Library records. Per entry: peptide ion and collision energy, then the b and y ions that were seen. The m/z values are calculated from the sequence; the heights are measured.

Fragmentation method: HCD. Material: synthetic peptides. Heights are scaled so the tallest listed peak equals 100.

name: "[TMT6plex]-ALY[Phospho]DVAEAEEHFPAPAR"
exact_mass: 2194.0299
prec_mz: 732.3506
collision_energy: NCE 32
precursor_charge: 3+
ions:
- [1400.618, 10.0, "b10+"]
- [1271.576, 5.0, "b9+"]
- [1253.591, 2.0, "y11+"]
- [1142.533, 3.0, "b8+"]
- [1124.548, 5.0, "y10+"]
- [1071.496, 11.0, "b7+"]
- [1053.511, 8.0, "y9+"]
- [1010.966, 4.0, "b16++"]
- [947.922, 2.0, "y16++"]
- [942.453, 12.0, "b6+"]
- [926.921, 5.0, "b14++"]
- [924.469, 7.0, "y8+"]
- [871.416, 19.0, "b5+"]
- [842.877, 18.0, "b12++"]
- [795.426, 16.0, "y7+"]
- [772.348, 20.0, "b4+"]
- [769.342, 36.0, "b11++"]
- [712.352, 6.0, "y13++"]
- [662.818, 6.0, "y12++"]
- [658.367, 34.0, "y6+"]
- [657.321, 2.0, "b3+"]
- [627.299, 6.0, "y11++"]
- [562.778, 13.0, "y10++"]
- [527.259, 6.0, "y9++"]
- [511.299, 100.0, "y5+"]
- [462.738, 4.0, "y8++"]
- [414.291, 3.0, "b2+"]
- [414.246, 3.0, "y4+"]
- [398.217, 14.0, "y7++"]
- [343.209, 11.0, "y3+"]
- [301.207, 5.0, "b1+"]
- [175.119, 12.0, "y1+"]

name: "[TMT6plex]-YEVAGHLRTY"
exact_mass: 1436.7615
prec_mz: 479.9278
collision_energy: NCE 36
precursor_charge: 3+
ions:
- [1045.542, 2.0, "y9+"]
- [916.500, 3.0, "y8+"]
- [817.432, 18.0, "y7+"]
- [749.403, 25.0, "b5+"]
- [746.394, 30.0, "y6+"]
- [692.382, 17.0, "b4+"]
- [689.373, 12.0, "y5+"]
- [621.345, 43.0, "b3+"]
- [552.314, 41.0, "y4+"]
- [523.275, 18.0, "y9++"]
- [522.276, 100.0, "b2+"]
- [443.735, 2.0, "b6++"]
- [439.230, 9.0, "y3+"]
- [409.219, 2.0, "y7++"]
- [393.234, 23.0, "b1+"]
- [373.701, 5.0, "y6++"]
- [345.190, 16.0, "y5++"]
- [283.129, 3.0, "y2+"]
- [182.081, 5.0, "y1+"]

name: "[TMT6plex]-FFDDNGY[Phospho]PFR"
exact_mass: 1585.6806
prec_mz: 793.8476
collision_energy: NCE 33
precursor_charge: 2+
ions:
- [1210.456, 10.0, "y9+"]
- [1168.455, 19.0, "b7+"]
- [1063.388, 7.0, "y8+"]
- [948.361, 22.0, "y7+"]
- [925.425, 9.0, "b6+"]
- [868.404, 7.0, "b5+"]
- [833.334, 37.0, "y6+"]
- [754.361, 100.0, "b4+"]
- [719.291, 7.0, "y5+"]
- [639.334, 32.0, "b3+"]
- [524.307, 8.0, "b2+"]
- [419.240, 16.0, "y3+"]
- [377.239, 18.0, "b1+"]
- [175.119, 26.0, "y1+"]

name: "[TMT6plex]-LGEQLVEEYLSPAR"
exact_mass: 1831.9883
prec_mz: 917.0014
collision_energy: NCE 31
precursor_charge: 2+
ions:
- [1658.884, 14.0, "b13+"]
- [1490.794, 100.0, "b11+"]
- [1433.727, 12.0, "y12+"]
- [1403.762, 32.0, "b10+"]
- [1304.684, 43.0, "y11+"]
- [1290.678, 37.0, "b9+"]
- [1176.626, 35.0, "y10+"]
- [1127.615, 78.0, "b8+"]
- [1063.542, 41.0, "y9+"]
- [998.572, 56.0, "b7+"]
- [964.473, 41.0, "y8+"]
- [869.529, 56.0, "b6+"]
- [835.431, 53.0, "y7+"]
- [770.461, 58.0, "b5+"]
- [706.388, 68.0, "y6+"]
- [657.377, 50.0, "b4+"]
- [543.325, 13.0, "y5+"]
- [529.318, 64.0, "b3+"]
- [430.241, 30.0, "y4+"]
- [400.276, 21.0, "b2+"]
- [343.254, 86.0, "b1+"]
- [343.209, 33.0, "y3+"]
- [175.119, 42.0, "y1+"]

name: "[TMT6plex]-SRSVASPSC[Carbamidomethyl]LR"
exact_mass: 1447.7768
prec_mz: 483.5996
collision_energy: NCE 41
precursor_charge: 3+
ions:
- [976.488, 19.0, "y9+"]
- [889.456, 14.0, "y8+"]
- [817.473, 11.0, "b6+"]
- [790.388, 41.0, "y7+"]
- [730.441, 6.0, "b5+"]
- [719.350, 44.0, "y6+"]
- [632.318, 100.0, "y5+"]
- [581.298, 14.0, "b9++"]
- [566.798, 6.0, "y10++"]
- [535.266, 59.0, "y4+"]
- [501.283, 43.0, "b8++"]
- [457.766, 10.0, "b7++"]
- [448.234, 19.0, "y3+"]
- [409.240, 59.0, "b6++"]
- [365.724, 10.0, "b5++"]
- [330.206, 7.0, "b4++"]
- [317.202, 7.0, "b1+"]
- [316.663, 27.0, "y5++"]
- [288.203, 11.0, "y2+"]
- [280.671, 16.0, "b3++"]
- [237.155, 40.0, "b2++"]
- [175.119, 89.0, "y1+"]

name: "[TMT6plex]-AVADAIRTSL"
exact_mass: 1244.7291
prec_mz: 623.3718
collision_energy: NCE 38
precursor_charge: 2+
ions:
- [945.536, 15.0, "y9+"]
- [846.468, 13.0, "y8+"]
- [775.431, 6.0, "y7+"]
- [770.461, 17.0, "b6+"]
- [660.404, 76.0, "y6+"]
- [657.377, 59.0, "b5+"]
- [589.367, 4.0, "y5+"]
- [586.340, 100.0, "b4+"]
- [557.825, 15.0, "b9++"]
- [476.283, 6.0, "y4+"]
- [471.313, 12.0, "b3+"]
- [463.785, 38.0, "b7++"]
- [400.276, 27.0, "b2+"]
- [320.182, 5.0, "y3+"]
- [301.207, 51.0, "b1+"]
- [219.134, 15.0, "y2+"]
- [132.102, 5.0, "y1+"]

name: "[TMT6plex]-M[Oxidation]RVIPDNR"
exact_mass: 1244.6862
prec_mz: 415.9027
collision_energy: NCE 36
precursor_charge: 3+
ions:
- [713.394, 6.0, "y6+"]
- [614.326, 6.0, "y5+"]
- [501.242, 33.0, "y4+"]
- [479.273, 3.0, "b6++"]
- [435.251, 6.0, "y7++"]
- [404.189, 4.0, "y3+"]
- [373.233, 2.0, "b4++"]
- [316.691, 1.0, "b3++"]
- [289.162, 100.0, "y2+"]
- [267.157, 4.0, "b2++"]
- [251.124, 7.0, "y4++"]
- [175.119, 17.0, "y1+"]

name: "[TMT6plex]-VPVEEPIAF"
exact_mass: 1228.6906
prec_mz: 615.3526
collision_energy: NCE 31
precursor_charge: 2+
ions:
- [1064.619, 3.0, "b8+"]
- [993.582, 12.0, "b7+"]
- [880.498, 5.0, "b6+"]
- [783.445, 100.0, "b5+"]
- [654.402, 20.0, "b4+"]
- [525.360, 11.0, "b3+"]
- [447.260, 3.0, "y4+"]
- [329.239, 10.0, "b1+"]
- [237.123, 10.0, "y2+"]
- [166.086, 10.0, "y1+"]

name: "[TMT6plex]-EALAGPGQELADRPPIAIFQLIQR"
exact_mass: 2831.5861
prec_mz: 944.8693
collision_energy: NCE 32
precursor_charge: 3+
ions:
- [1381.716, 20.0, "b12+"]
- [1295.783, 40.0, "y11+"]
- [1145.637, 20.0, "y21++"]
- [1110.118, 20.0, "y20++"]
- [1082.568, 20.0, "b9+"]
- [876.020, 20.0, "y15++"]
- [769.412, 60.0, "b13++"]
- [726.446, 100.0, "y12++"]
- [671.393, 20.0, "b5+"]
- [614.371, 40.0, "b4+"]
- [543.334, 40.0, "b3+"]
- [430.250, 20.0, "b2+"]
- [359.213, 40.0, "b1+"]
- [175.119, 20.0, "y1+"]